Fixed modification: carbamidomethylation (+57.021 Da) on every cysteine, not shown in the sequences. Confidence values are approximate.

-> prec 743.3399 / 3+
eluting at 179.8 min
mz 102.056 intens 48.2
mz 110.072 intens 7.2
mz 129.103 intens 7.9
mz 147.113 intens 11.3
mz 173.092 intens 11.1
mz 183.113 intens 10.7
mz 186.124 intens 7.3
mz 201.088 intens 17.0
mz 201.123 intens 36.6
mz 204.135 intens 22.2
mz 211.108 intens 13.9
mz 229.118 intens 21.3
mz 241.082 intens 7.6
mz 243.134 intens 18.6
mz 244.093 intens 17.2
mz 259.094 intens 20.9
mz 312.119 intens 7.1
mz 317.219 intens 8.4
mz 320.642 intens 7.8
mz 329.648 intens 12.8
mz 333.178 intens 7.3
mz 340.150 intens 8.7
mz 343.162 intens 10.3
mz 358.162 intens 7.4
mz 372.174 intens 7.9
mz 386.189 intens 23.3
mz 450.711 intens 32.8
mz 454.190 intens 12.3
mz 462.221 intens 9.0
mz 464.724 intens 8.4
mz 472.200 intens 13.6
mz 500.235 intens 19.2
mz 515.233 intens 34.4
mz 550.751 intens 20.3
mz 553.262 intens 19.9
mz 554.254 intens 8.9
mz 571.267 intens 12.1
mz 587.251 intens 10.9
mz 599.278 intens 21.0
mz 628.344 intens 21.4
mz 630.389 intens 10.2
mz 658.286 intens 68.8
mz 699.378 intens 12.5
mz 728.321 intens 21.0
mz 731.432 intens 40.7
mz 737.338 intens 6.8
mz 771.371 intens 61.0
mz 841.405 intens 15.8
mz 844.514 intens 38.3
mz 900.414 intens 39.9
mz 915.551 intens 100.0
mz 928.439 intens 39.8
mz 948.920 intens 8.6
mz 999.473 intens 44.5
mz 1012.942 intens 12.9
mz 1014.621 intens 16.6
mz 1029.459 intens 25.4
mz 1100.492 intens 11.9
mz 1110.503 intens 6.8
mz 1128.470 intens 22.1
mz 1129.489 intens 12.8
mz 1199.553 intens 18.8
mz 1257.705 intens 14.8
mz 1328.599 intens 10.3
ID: M[Oxidation]ELQS[Dehydrated]ALEEAEASLEHEEGK (tentative); or M[Oxidation]E[Dehydrated]LQSALEEAEASLEHEEGK (tentative)
Organism: Homo sapiens
Observed mass: 2226.998 Da
What each peak is for the leading candidate:
mz 102.056 intens 48.2 = immonium E
mz 110.072 intens 7.2 = immonium H
mz 129.103 intens 7.9 = y1-H2O
mz 147.113 intens 11.3 = y1
mz 173.092 intens 11.1 = unknown
mz 183.113 intens 10.7 = unknown
mz 186.124 intens 7.3 = y2-H2O
mz 201.088 intens 17.0 = unknown
mz 201.123 intens 36.6 = unknown
mz 204.135 intens 22.2 = y2
mz 211.108 intens 13.9 = unknown
mz 229.118 intens 21.3 = unknown
mz 241.082 intens 7.6 = unknown
mz 243.134 intens 18.6 = unknown
mz 244.093 intens 17.2 = unknown
mz 259.094 intens 20.9 = unknown
mz 312.119 intens 7.1 = unknown
mz 317.219 intens 8.4 = unknown
mz 320.642 intens 7.8 = unknown
mz 329.648 intens 12.8 = unknown
mz 333.178 intens 7.3 = y3
mz 340.150 intens 8.7 = unknown
mz 343.162 intens 10.3 = unknown
mz 358.162 intens 7.4 = unknown
mz 372.174 intens 7.9 = int LEE
mz 386.189 intens 23.3 = unknown
mz 450.711 intens 32.8 = unknown
mz 454.190 intens 12.3 = unknown
mz 462.221 intens 9.0 = y4
mz 464.724 intens 8.4 = y8 2+
mz 472.200 intens 13.6 = unknown
mz 500.235 intens 19.2 = unknown
mz 515.233 intens 34.4 = unknown
mz 550.751 intens 20.3 = unknown
mz 553.262 intens 19.9 = unknown
mz 554.254 intens 8.9 = unknown
mz 571.267 intens 12.1 = unknown
mz 587.251 intens 10.9 = b5
mz 599.278 intens 21.0 = y5
mz 628.344 intens 21.4 = unknown
mz 630.389 intens 10.2 = unknown
mz 658.286 intens 68.8 = b6
mz 699.378 intens 12.5 = unknown
mz 728.321 intens 21.0 = y6
mz 731.432 intens 40.7 = unknown
mz 737.338 intens 6.8 = precursor-H2O 3+
mz 771.371 intens 61.0 = b7
mz 841.405 intens 15.8 = y7
mz 844.514 intens 38.3 = unknown
mz 900.414 intens 39.9 = b8
mz 915.551 intens 100.0 = unknown
mz 928.439 intens 39.8 = y8
mz 948.920 intens 8.6 = unknown
mz 999.473 intens 44.5 = y9
mz 1012.942 intens 12.9 = b18 2+
mz 1014.621 intens 16.6 = unknown
mz 1029.459 intens 25.4 = b9
mz 1100.492 intens 11.9 = b10
mz 1110.503 intens 6.8 = y10-H2O
mz 1128.470 intens 22.1 = unknown
mz 1129.489 intens 12.8 = unknown
mz 1199.553 intens 18.8 = y11
mz 1257.705 intens 14.8 = unknown
mz 1328.599 intens 10.3 = y12

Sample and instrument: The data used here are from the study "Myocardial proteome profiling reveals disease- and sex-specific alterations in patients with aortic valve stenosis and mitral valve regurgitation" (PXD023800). Sampled organism(s): Homo sapiens. Recorded for this sample: run type: pooled QC; method: Q Exactive HF-X, label-free data-dependent acquisition, unfractionated. Enzymatic digestion was performed using trypsin. Tandem mass spectra were obtained by HCD.